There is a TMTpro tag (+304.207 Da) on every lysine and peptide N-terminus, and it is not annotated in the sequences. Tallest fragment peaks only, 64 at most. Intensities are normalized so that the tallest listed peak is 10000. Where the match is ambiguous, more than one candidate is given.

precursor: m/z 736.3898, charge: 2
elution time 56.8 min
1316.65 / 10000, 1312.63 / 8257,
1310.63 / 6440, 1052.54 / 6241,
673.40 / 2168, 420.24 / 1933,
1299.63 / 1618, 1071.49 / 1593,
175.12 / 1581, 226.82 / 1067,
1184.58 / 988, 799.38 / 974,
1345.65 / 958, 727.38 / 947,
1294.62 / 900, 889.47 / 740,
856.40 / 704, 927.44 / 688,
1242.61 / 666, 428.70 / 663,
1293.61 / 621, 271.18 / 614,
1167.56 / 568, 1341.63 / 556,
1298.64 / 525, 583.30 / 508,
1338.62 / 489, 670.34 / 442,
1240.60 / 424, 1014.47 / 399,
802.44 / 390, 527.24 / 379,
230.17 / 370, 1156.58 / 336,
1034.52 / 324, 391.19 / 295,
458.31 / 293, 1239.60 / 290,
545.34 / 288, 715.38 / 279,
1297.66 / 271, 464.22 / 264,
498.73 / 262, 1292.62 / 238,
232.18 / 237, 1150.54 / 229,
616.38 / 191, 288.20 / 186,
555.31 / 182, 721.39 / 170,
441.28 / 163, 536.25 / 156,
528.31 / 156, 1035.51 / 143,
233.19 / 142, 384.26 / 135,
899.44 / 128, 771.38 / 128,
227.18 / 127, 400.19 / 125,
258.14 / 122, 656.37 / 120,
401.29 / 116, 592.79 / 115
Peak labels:
y1 175.12
internal SGL 258.14
y2-17 271.18
y2 288.20
y3-17 384.26
y3 401.29
b1 420.24
y4-17 441.28
y4 458.31
y5-17 528.31
y5 545.34
a2 555.31
b2 583.30
y6 616.38
y7-17 656.37
b3 670.34
y7 673.40
prec-18^2+ 727.38
a4 771.38
b4 799.38
y8 802.44
b5 856.40
y9 889.47
a6 899.44
b6 927.44
b7 1014.47
y10-18 1034.52
y10-17 1035.51
y10 1052.54
b8 1071.49
a9 1156.58
b9 1184.58
b10 1297.66
Leading candidate: DYSEGASGLLR
How sure: almost certain
Not ruled out: none close
Mods: only the fixed ones; Elemental formula: C57[13C]7H103N15[15N]2O22; Precursor mass error: +0.8 ppm; Share of listed intensity explained: 39%; Neutral mass: 1470.765 Da

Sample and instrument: The proteins were cleaved with trypsin. Acquisition instrument: Orbitrap Fusion Lumos.